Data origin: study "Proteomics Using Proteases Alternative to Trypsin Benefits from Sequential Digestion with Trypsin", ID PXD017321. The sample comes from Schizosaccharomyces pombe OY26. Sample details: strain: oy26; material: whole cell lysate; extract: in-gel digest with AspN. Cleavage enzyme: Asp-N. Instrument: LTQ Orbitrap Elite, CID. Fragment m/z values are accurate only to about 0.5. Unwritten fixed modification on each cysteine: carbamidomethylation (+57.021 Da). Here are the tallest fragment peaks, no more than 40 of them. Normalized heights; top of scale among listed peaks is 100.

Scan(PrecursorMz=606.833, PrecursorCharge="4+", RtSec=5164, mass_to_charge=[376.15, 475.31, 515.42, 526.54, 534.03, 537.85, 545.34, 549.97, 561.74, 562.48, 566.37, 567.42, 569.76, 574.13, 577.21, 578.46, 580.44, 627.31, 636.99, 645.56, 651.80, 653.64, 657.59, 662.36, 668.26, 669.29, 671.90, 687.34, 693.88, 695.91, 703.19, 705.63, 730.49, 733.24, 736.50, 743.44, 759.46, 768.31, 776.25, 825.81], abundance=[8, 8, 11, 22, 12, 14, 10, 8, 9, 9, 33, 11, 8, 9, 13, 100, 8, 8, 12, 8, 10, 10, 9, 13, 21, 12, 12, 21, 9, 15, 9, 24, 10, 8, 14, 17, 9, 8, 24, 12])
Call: DRRTVFVSQLANRLTSRELY (prob. 90%)
Modified residues: none
Calculated monoisotopic mass: 2423.3033 Da
Share of listed intensity explained: 7%
Bonds covered: 3 of 19
Protein: RNA-binding protein rsd1 (rsd1, O13845)
Organism: Schizosaccharomyces pombe
Fragment ions: y13(2+) 776.25; y6 768.31; y4 580.44